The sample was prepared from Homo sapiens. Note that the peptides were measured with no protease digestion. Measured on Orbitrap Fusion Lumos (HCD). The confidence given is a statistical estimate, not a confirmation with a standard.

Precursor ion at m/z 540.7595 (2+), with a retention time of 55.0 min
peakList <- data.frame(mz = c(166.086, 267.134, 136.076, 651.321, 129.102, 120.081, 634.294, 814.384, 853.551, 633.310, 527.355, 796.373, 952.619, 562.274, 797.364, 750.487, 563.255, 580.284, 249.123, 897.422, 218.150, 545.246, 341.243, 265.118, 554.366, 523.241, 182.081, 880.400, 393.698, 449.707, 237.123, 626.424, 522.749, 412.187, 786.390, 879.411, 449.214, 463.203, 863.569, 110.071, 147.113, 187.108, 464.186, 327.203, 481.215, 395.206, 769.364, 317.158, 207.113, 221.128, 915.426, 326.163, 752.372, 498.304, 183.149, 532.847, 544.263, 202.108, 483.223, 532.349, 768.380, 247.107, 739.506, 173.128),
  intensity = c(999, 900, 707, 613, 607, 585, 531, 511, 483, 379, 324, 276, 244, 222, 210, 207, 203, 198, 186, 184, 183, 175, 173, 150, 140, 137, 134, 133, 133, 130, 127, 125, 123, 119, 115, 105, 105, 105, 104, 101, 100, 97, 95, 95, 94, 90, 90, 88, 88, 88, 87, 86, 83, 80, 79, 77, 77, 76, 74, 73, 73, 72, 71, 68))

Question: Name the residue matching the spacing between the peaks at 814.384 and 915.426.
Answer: A difference of 101.042 is observed; it matches threonine (T), residue mass 101.048.

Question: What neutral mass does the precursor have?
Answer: 1079.504 Da, which is the difference m/z − 1.00728 multiplied by 2.

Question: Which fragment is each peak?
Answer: 110.071 = H immonium, 120.081 = F immonium, 136.076 = Y immonium, 166.086 = y1, 187.108 = int. SV, 237.123 = int. YT-CO, 247.107 = int. YT-H2O, 249.123 = y2-H2O, 265.118 = int. YT, 267.134 = y2, 317.158 = b6-H2O++, 326.163 = b6++, 395.206 = int. HSVA, 412.187 = y3-H2O, 449.214 = b8-H2O++, 449.707 = b8-NH3++, 463.203 = b4-H2O, 464.186 = b4-NH3, 481.215 = b4, 483.223 = y4-H2O, 562.274 = b5-H2O, 563.255 = b5-NH3, 580.284 = b5, 633.310 = b6-H2O, 634.294 = b6-NH3, 651.321 = b6, 786.390 = a7, 796.373 = b7-H2O, 797.364 = b7-NH3, 814.384 = b7, 897.422 = b8-H2O, 915.426 = b8

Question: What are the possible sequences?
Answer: QQHSVAYTF [confident, 99%]

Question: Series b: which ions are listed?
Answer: b4, b5, b6, b7 and b8.